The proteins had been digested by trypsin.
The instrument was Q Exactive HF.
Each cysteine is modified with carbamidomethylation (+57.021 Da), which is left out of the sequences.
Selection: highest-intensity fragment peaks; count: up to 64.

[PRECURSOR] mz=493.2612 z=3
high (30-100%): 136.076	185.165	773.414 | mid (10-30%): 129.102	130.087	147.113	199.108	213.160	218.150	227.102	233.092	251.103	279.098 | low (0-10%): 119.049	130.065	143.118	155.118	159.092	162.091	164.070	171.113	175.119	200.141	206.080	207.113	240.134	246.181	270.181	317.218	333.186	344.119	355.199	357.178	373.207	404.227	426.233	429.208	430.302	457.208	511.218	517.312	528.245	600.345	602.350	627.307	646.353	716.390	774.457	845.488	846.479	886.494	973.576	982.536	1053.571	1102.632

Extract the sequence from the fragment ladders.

Taking the precursor at m/z 493.2612 with its charge of 3+, we get a neutral mass of 1476.762 Da.

y series (read from the C-terminus; start 19.018, water plus a proton):
y1 147.113: +128.095 = K
y2 218.150: +71.037 = A
y3 404.227: +186.077 = W
y4 517.312: +113.085 = L/I
y5 646.353: +129.041 = E
y6 774.457: +128.104 = K
y7 845.488: +71.031 = A
y8 973.576: +128.088 = K
y9 1102.632: +129.056 = E
Step from the final y ion to the whole peptide (MH+): 375.14 = an open gap

That gives (375.14 Da)EKAKELWAK; these steps do not settle the rest. I and L are not distinguished.

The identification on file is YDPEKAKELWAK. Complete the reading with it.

YDP accounts for the 375.14 gap (calc. 375.143).
Its calculated mass is 1476.761 Da, and the precursor gives 1476.762.

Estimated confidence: 99%
Fragment matches:
- y1-H2O, 129.102
- y1-NH3, 130.087
- imm. Y, 136.076
- y1, 147.113
- imm. W, 159.092
- internal PE-CO, 199.108
- y2-H2O, 200.141
- y2, 218.150
- internal PE, 227.102
- a2, 251.103
- b2, 279.098
- internal PEK, 355.199
- y3, 404.227
- internal PEKA, 426.233
- y4, 517.312
- y10^2, 600.345
- y5, 646.353
- y6, 774.457
- y7, 845.488
- y8, 973.576
- y9, 1102.632
Probably co-isolated: VLGNGDIAVK/2 at m/z 493.29, with b2 213.160, y2 246.181, b3 270.181, y3 317.218, y4 430.302, y6 602.350, y7 716.390, y8 773.414, y9 886.494